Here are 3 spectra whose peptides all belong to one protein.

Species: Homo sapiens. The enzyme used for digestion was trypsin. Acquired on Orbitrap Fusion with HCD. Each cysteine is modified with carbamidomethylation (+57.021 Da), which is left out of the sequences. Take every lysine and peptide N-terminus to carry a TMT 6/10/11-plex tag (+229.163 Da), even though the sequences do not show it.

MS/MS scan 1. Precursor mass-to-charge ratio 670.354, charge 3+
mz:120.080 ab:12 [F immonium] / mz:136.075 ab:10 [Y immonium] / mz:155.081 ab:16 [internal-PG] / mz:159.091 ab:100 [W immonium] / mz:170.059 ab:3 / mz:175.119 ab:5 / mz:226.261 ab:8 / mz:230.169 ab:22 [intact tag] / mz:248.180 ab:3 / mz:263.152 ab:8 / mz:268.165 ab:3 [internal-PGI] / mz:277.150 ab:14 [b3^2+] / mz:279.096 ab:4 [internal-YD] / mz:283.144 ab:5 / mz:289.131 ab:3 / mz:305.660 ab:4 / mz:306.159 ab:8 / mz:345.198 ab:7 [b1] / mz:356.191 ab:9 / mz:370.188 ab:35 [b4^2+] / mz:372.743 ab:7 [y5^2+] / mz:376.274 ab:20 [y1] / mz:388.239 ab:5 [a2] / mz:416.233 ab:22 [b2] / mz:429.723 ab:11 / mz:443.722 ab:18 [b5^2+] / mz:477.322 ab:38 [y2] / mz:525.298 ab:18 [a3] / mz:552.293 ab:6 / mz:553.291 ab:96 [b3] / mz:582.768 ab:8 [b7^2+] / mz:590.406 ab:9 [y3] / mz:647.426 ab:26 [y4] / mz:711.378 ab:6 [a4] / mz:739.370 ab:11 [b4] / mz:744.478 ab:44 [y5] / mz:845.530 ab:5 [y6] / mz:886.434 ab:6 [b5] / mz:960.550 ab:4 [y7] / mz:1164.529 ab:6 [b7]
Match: DAHWFYDTPGITK (confidence 0.99)

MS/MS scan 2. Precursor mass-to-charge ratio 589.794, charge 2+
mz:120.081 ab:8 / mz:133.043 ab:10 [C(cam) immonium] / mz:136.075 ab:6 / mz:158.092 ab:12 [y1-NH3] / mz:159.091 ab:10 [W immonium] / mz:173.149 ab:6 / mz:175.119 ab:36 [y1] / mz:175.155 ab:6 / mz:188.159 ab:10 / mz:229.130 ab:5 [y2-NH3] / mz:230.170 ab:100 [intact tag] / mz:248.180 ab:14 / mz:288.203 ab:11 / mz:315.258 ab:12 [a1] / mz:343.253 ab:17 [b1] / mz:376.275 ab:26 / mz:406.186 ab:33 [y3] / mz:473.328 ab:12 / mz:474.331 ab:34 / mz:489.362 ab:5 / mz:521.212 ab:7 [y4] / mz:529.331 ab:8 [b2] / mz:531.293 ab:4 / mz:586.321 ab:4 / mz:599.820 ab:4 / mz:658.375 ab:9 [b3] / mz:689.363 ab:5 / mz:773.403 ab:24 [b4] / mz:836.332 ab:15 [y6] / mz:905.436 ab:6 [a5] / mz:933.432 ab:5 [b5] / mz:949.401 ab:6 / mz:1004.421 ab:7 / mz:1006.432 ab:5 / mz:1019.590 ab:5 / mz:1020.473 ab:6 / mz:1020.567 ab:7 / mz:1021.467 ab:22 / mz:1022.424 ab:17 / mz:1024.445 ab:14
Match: LWEDCAR (confidence 0.99)

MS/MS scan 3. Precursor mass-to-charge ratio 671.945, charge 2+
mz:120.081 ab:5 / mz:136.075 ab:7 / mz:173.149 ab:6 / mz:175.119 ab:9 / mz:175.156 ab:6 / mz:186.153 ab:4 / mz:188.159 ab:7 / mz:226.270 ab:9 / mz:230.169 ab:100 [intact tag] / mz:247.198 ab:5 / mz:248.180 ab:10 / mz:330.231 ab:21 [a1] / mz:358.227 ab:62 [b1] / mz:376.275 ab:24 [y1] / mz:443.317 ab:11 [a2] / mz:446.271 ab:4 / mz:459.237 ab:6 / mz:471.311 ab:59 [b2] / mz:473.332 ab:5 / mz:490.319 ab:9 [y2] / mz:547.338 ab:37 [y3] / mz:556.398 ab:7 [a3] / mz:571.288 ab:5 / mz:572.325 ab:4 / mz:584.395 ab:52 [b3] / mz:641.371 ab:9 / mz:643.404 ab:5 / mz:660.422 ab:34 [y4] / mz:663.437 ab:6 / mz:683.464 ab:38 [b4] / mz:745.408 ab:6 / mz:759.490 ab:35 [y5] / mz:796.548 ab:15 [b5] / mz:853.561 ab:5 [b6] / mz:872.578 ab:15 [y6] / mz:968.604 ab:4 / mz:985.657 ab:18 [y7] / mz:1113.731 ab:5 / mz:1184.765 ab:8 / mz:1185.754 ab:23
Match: QLIVLGNK (confidence 0.99)

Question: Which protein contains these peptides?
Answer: Nitric oxide-associated protein 1 (NOA1, Q8NC60).

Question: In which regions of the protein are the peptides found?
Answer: QLIVLGNK (242-249), LWEDCAR (268-274), DAHWFYDTPGITK (490-502).

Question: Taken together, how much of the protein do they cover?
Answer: The peptides include 28 of the 698 residues of the protein (4%).